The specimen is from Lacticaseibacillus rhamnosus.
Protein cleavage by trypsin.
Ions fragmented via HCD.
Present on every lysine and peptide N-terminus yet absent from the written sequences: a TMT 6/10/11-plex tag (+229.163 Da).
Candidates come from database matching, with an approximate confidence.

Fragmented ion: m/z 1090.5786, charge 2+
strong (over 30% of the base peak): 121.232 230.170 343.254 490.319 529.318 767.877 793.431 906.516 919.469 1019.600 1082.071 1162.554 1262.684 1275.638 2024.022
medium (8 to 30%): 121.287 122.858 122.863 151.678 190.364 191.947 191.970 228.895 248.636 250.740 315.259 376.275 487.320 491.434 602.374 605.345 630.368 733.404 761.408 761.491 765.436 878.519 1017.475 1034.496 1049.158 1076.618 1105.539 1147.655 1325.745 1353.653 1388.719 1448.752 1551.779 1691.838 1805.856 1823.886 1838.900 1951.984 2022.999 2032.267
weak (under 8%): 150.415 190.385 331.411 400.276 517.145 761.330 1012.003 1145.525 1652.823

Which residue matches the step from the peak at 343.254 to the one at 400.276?
Spacing 57.022 -> glycine (G), residue mass 57.021.

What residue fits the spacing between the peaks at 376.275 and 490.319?
It works out to 114.044, which fits asparagine (N) (residue mass 114.043).

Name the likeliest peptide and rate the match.
- IGETYLIGANGEQDNK [0.90]

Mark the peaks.
376.275 = y1, 490.319 = y2, 605.345 = y3, 733.404 = y4, 919.469 = y6, 343.254 = b1, 400.276 = b2, 529.318 = b3, 630.368 = b4, 793.431 = b5, 906.516 = b6, 1019.600 = b7, 1076.618 = b8, 1147.655 = b9, 315.259 = a1, 602.374 = a4, 765.436 = a5, 878.519 = a6, 1082.071 = precursor-NH3^2+, 230.170 = cleaved tag

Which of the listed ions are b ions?
b1, b2, b3, b4, b5, b6, b7, b8 and b9.